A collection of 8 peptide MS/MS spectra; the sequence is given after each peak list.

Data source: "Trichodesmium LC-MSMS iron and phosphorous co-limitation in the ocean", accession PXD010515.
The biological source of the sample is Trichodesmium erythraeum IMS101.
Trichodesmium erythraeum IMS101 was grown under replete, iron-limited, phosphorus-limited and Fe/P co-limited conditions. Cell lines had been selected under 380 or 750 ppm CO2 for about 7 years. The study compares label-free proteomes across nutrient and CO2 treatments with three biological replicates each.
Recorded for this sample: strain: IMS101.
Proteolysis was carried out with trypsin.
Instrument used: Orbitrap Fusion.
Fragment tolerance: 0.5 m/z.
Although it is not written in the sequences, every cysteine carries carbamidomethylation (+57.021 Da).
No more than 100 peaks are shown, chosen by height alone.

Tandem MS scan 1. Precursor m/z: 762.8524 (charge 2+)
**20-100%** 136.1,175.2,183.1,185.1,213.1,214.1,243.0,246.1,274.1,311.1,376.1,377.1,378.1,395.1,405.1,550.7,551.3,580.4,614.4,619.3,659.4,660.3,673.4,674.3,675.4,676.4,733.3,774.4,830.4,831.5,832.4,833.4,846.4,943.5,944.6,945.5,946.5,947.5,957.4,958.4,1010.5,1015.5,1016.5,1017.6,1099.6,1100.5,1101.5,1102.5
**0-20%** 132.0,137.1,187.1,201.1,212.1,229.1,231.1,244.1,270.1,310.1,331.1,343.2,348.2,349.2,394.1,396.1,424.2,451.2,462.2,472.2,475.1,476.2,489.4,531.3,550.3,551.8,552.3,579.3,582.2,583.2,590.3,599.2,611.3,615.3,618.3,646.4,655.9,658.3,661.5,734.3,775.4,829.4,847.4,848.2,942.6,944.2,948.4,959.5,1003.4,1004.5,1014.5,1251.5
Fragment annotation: 618.3 is y5; 733.3 is y6; 846.4 is y7; 1251.5 is y10; 274.1 is b2; 229.1 is y2-17; 829.4 is y7-17; 774.4 is b6-18; 1004.5 is b8-18; 246.1 is y2 or a2; 136.1 is immonium Y; 734.3 is y6 M+1; 847.4 is y7 M+1
Best match: SWNQYLDDQEVK
Reliability: probable, 90%
PTMs: none | Elemental formula: C67H97N17O24 | Bonds covered: 4 of 11 | Order not fixed by the main ion series: S1-W2, N3-Y5, D8-K12

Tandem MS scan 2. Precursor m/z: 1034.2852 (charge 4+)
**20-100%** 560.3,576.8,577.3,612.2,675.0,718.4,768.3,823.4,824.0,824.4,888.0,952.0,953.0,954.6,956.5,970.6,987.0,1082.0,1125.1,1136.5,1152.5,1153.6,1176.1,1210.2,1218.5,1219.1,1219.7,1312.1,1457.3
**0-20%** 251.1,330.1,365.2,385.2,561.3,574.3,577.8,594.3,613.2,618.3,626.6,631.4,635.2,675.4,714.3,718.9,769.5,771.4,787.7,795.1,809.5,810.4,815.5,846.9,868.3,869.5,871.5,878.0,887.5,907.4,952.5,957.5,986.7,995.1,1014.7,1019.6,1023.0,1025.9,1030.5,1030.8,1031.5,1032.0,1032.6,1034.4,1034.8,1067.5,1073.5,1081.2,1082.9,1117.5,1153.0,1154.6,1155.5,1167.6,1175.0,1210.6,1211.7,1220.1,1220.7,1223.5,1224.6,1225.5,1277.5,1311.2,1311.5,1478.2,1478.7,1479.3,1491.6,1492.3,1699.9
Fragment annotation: 560.3 is y5; 631.4 is y6; 768.3 is y7; 869.5 is y8; 956.5 is y9; 1152.5 is y11; 576.8 is y11^2; 1223.5 is y12; 675.0 is b12^2; 718.4 is b13^2; 823.4 is b15^2; 888.0 is b16^2; 1081.2 is b19^2; 1175.0 is b21^2; 1218.5 is b22^2; 561.3 is y5 M+1; 769.5 is y7 M+1; 957.5 is y9 M+1
Best match: RVAEIIIQRPGDSPIQQCVSTSPSYQAPVSTHAGINTR
Reliability: secure, 99%
PTMs: only the fixed ones | Elemental formula: C176H289N55O58S | Bonds covered: 14 of 37 | Order not fixed by the main ion series: R1-D12, P14-I15, Q17-V19, S20-T21, P23-Q26, P28-V29, G34-R38

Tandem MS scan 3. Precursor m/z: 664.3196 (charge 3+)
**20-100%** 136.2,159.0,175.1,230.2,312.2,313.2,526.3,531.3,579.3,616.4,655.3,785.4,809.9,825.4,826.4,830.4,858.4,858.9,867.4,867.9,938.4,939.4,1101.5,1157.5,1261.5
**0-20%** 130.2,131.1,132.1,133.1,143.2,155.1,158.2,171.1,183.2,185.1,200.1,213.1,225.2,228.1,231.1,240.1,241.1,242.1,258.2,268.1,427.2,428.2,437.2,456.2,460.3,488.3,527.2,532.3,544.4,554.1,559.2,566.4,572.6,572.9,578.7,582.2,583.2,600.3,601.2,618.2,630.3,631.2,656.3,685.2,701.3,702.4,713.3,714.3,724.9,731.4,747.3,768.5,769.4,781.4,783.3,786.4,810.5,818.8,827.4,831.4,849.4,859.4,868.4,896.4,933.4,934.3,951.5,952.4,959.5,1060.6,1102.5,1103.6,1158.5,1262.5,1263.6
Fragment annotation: 175.1 is y1; 312.2 is y2; 427.2 is y3; 526.3 is y4; 655.3 is y5; 768.5 is y6; 825.4 is y7; 938.4 is y8; 1101.5 is y9; 1261.5 is y10; 867.4 is y15^2; 258.2 is b2; 783.3 is b14^2; 858.4 is y15-18^2; 240.1 is b2-18; 600.3 is b6-17; 713.3 is b7-17; 230.2 is a2; 136.2 is immonium Y; 159.0 is immonium W; 1102.5 is y9 M+1; 1262.5 is y10 M+1
Best match: WASGTNLCYLGIEVDHR
Reliability: secure, 99%
PTMs: only the fixed ones | Elemental formula: C87H131N25O27S | Bonds covered: 11 of 16 | Order not fixed by the main ion series: W1-A2, S3-L7

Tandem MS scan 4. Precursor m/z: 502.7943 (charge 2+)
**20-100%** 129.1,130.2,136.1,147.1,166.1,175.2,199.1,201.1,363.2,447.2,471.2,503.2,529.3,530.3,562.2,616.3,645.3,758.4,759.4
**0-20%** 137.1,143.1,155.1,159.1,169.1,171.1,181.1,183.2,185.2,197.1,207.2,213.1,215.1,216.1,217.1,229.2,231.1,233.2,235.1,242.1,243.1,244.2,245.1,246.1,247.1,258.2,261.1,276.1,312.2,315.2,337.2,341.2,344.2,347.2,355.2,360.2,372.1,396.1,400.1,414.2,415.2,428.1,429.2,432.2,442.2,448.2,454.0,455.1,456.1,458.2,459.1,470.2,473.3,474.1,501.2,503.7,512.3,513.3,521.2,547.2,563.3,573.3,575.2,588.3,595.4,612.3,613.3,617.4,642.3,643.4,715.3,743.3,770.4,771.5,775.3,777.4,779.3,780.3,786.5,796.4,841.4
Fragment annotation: 147.1 is y1; 246.1 is y2; 588.3 is y5; 645.3 is y6; 758.4 is y7; 247.1 is b2; 360.2 is b3; 129.1 is y1-18; 229.2 is b2-18 or y2-17
Best match: VM(ox)IGTQLVK
Reliability: probable, 90%
PTMs: oxidation on M2 | Elemental formula: C44H81N11O13S | Bonds covered: 5 of 8 | Order not fixed by the main ion series: V1-M2, T5-L7

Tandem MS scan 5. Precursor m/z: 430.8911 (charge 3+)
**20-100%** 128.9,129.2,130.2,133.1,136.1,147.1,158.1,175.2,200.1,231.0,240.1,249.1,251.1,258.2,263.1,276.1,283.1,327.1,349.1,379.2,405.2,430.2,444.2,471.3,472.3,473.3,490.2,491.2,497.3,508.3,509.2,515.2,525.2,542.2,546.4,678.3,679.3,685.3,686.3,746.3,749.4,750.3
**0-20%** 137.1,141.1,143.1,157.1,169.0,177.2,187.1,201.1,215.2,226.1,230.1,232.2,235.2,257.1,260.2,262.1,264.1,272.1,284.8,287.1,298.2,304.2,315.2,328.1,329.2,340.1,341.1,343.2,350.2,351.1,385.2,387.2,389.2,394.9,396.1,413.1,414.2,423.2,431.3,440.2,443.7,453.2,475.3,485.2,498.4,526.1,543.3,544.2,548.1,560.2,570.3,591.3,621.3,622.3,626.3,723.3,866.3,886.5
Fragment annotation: 175.2 is y1; 379.2 is y3; 508.3 is y4; 621.3 is y5; 678.3 is y6; 749.4 is y7; 886.5 is y8; 443.7 is y8^2; 258.2 is b2; 405.2 is b3; 542.2 is b4; 485.2 is b9^2; 157.1 is y1-18; 158.1 is y1-17; 304.2 is y2-18; 387.2 is b3-18; 230.1 is a2; 679.3 is y6 M+1; 750.3 is y7 M+1
Best match: KEFHAGIEGFR
Reliability: secure, 99%
PTMs: none | Elemental formula: C59H87N17O16 | Bonds covered: 9 of 10 | Order not fixed by the main ion series: K1-E2

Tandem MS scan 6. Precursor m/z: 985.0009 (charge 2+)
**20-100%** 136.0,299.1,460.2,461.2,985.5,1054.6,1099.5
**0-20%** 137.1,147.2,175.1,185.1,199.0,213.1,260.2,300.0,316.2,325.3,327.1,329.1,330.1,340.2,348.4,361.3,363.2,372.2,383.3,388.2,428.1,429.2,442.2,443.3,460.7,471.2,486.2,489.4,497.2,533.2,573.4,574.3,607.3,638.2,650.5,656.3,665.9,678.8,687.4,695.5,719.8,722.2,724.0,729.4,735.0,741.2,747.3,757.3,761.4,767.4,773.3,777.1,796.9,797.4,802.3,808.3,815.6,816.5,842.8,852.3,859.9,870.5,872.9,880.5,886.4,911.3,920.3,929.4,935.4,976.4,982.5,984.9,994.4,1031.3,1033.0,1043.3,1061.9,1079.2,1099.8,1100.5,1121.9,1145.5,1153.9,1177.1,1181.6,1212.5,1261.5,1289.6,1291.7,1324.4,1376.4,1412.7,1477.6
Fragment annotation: 147.2 is y1; 260.2 is y2; 361.3 is y3; 1099.5 is y9; 1212.5 is y10; 935.4 is y16^2; 213.1 is b2; 757.3 is b7; 870.5 is b8; 1477.6 is b13; 994.4 is y8-18; 185.1 is a2; 486.2 is a5; 729.4 is a7; 136.0 is immonium Y
Best match: VLETADKISQDYNMTLK
Reliability: probable, 90%
PTMs: none | Elemental formula: C85H141N21O30S | Bonds covered: 8 of 16 | Order not fixed by the main ion series: E3-K7, S9-N13

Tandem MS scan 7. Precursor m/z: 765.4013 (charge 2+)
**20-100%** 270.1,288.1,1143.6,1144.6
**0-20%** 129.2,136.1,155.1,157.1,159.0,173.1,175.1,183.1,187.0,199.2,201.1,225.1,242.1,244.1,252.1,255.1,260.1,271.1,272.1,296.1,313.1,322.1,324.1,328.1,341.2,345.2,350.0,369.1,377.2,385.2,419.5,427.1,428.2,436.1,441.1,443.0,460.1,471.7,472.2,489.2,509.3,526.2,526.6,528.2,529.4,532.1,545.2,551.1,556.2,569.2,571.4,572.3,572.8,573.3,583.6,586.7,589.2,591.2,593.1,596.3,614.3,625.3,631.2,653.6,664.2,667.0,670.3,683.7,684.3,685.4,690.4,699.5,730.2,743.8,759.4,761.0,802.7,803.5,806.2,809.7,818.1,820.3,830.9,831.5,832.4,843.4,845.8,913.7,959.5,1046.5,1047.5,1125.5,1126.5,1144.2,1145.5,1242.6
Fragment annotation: 175.1 is y1; 272.1 is y2; 385.2 is y3; 684.3 is y6; 831.5 is y7; 1046.5 is y9; 1143.6 is y10; 1242.6 is y11; 187.0 is b2; 288.1 is b3; 1145.5 is b11; 157.1 is y1-18; 255.1 is y2-17; 270.1 is b3-18; 159.0 is a2; 260.1 is a3; 571.4 is y5 or b6; 832.4 is y7 M+1; 1047.5 is y9 M+1
Best match: DATVPSQFLGELPR
Reliability: secure, 99%
PTMs: none | Elemental formula: C68H108N18O22 | Bonds covered: 9 of 13 | Order not fixed by the main ion series: D1-A2, S6-Q7, L9-E11

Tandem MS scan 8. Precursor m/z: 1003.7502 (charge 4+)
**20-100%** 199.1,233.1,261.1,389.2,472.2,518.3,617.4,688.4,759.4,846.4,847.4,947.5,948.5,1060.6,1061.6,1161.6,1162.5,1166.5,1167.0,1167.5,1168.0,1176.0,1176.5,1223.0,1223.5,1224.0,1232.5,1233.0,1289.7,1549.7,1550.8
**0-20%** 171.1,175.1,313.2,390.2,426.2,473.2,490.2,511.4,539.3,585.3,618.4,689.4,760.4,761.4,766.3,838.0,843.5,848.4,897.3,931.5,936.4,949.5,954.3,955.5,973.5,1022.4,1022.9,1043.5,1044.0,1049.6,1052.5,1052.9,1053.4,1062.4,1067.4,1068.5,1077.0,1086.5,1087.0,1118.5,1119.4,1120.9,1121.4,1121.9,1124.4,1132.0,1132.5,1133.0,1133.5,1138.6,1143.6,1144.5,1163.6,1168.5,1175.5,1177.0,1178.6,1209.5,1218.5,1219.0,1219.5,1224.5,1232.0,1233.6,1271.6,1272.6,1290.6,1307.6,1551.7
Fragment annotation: 175.1 is y1; 389.2 is y3; 518.3 is y4; 617.4 is y5; 688.4 is y6; 759.4 is y7; 846.4 is y8; 947.5 is y9; 1060.6 is y10; 1161.6 is y11; 1289.7 is y12; 1549.7 is y14; 955.5 is y17^2; 1233.0 is y23^2; 199.1 is b2; 426.2 is b5; 539.3 is b6; 936.4 is b9; 1049.6 is b10; 1178.6 is b11; 1307.6 is b12; 843.5 is b16^2; 973.5 is b19^2; 1132.0 is b22^2; 1176.0 is b23^2; 1232.0 is b24^2; 1272.6 is y12-17; 171.1 is a2; 511.4 is a6; 1271.6 is y12-18 or b25-18^2; 390.2 is y3 M+1; 618.4 is y5 M+1; 689.4 is y6 M+1; 760.4 is y7 M+1; 847.4 is y8 M+1; 948.5 is y9 M+1; 1162.5 is y11 M+1; 1290.6 is y12 M+1; 1550.8 is y14 M+1
Best match: VVIGGIMEHIEEAGIHSGDSACSIPYQTLTSAAVETIR
Reliability: secure, 99%
PTMs: only the fixed ones | Elemental formula: C172H279N47O59S2 | Bonds covered: 25 of 37 | Order not fixed by the main ion series: I3-G5, M7-H9, A13-I15, S17-D19, S20-A21, P25-Y26, T36-I37